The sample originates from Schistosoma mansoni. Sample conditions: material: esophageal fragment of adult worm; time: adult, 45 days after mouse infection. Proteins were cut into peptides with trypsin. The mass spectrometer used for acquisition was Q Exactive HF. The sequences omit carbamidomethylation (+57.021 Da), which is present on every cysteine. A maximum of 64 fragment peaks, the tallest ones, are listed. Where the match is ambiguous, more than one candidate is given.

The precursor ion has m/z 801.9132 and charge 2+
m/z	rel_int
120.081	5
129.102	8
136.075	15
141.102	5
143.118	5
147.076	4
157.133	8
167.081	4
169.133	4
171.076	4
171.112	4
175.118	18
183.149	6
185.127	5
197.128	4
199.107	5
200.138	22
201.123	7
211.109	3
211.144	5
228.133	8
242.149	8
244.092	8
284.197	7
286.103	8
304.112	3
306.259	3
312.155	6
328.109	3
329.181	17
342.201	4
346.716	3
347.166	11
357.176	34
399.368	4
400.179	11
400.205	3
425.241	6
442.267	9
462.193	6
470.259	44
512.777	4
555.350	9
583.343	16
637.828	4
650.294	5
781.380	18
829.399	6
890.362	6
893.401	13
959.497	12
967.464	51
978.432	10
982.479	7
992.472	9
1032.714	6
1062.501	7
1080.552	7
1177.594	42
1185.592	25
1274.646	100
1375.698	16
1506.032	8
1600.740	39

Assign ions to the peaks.
1274.646 = y10 | 967.464 = y7 | 1177.594 = y9 | 200.138 = a2 | 781.380 = y6 | 175.118 = y1 | 329.181 = b3 | 1375.698 = y11 | 136.075 = immonium Y | 228.133 = b2 | 1080.552 = y8 | 312.155 = b3-NH3 | 183.149 = PI-CO internal | 211.144 = PI internal | 199.107 = TP internal | 637.828 = y10^2 | 171.112 = TP-CO internal | 211.109 = b2-NH3

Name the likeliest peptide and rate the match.
NITPPIWYETNVR [99%]

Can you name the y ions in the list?
y1, y6, y7, y8, y9, y10 and y11.

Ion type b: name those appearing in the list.
b2 and b3.